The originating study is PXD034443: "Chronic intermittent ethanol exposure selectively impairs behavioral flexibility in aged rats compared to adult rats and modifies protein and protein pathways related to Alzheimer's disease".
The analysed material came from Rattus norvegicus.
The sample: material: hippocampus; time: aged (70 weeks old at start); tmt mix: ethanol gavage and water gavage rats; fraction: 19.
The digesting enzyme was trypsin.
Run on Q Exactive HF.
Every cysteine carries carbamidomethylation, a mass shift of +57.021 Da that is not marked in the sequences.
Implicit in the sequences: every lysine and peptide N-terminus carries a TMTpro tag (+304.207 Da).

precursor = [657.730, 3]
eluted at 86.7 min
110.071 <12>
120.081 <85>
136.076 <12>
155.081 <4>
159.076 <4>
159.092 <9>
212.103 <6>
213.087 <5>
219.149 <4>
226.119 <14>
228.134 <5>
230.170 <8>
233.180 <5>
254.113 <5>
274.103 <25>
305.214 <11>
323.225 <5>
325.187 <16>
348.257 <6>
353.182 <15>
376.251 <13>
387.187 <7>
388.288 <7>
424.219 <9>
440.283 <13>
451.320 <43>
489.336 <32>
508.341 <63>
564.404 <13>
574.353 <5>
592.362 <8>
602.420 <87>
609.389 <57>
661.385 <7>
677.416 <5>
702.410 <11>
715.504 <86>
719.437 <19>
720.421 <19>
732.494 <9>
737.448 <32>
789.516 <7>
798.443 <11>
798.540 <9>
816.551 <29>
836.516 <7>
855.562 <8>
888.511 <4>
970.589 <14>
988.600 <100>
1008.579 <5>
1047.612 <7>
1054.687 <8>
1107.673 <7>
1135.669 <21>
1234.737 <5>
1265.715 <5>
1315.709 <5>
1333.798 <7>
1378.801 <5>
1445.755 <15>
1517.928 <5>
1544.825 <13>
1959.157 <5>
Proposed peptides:
- ALLLTGDFVQTGK	0.99
PTMs: only the fixed ones | Calculated mass: 1970.1698 Da | Bond coverage: 11 of 12 | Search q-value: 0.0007 | Measured neutral mass: 1970.168 Da | Order not shown by the fragments: G6-D7
Assignments: imm(F) (120.081); internal TG (159.076); internal VQ (228.134); internal TGD (274.103); tag ion (305.214); a(1)+ (348.257); b(1)+ (376.251); internal LTGD (387.187); y(1)+ (451.320); b(2)+ (489.336); y(2)+ (508.341); y(3)-NH3+ (592.362); b(3)+ (602.420); y(3)+ (609.389); b(4)+ (715.504); y(4)-H2O+ (719.437); y(4)-NH3+ (720.421); y(4)+ (737.448); b(5)-H2O+ (798.540); b(5)+ (816.551); y(5)+ (836.516); b(6)-H2O+ (855.562); b(7)-H2O+ (970.589); b(7)+ (988.600); a(8)+ (1107.673); b(8)+ (1135.669); b(9)+ (1234.737)